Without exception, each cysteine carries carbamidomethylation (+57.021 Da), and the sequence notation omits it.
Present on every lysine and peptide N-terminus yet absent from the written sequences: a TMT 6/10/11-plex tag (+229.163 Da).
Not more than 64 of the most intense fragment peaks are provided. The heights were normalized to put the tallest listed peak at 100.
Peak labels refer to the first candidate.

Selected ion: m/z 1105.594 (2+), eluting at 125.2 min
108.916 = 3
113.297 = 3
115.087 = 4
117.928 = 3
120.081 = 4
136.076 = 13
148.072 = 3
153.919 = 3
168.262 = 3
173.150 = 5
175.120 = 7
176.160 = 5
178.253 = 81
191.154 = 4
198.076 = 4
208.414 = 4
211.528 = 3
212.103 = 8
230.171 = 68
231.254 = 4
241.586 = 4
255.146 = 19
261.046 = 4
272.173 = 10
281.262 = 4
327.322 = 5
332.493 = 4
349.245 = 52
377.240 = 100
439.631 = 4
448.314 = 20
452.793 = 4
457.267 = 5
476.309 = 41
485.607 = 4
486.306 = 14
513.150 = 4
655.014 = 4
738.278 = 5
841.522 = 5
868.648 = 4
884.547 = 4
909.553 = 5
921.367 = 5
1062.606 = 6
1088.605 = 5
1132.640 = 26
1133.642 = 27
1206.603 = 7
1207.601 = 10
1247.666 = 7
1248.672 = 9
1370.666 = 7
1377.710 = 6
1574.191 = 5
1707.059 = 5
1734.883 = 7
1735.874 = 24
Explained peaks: 175.120 -> y1+; 272.173 -> y2+; 486.306 -> y4+; 841.522 -> y7+; 1132.640 -> y10+; 1247.666 -> y11+; 1734.883 -> y15+; 377.240 -> b1+; 476.309 -> b2+; 1206.603 -> b9+; 255.146 -> y2-NH3+; 349.245 -> a1+; 448.314 -> a2+; 212.103 -> int PN; 457.267 -> int ILQ(deam)T; 120.081 -> imm(F); 136.076 -> imm(Y); 230.171 -> whole tag; 1133.642 -> y10+ 13C; 1248.672 -> y11+ 13C
Best hit: FVPNFEDAGYILQ(deam)TLPR
Match confidence: fairly confident
Alternative assignments: nothing close
Molecular formula: C101[13C]4H157N22[15N]O29
Explained intensity: 63%
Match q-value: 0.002
Source protein: 4Fe-4S ferredoxin-type domain-containing protein (Dhaf_3083, B8G045)
Protein's organism: Desulfitobacterium hafniense
Observed mass: 2209.173 Da

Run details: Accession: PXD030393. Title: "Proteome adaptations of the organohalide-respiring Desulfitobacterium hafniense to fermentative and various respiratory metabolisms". Derived from Desulfitobacterium hafniense DCB-2. Proteolysis was carried out with trypsin. Instrument used: Orbitrap Fusion Lumos. Fragmentation used: HCD.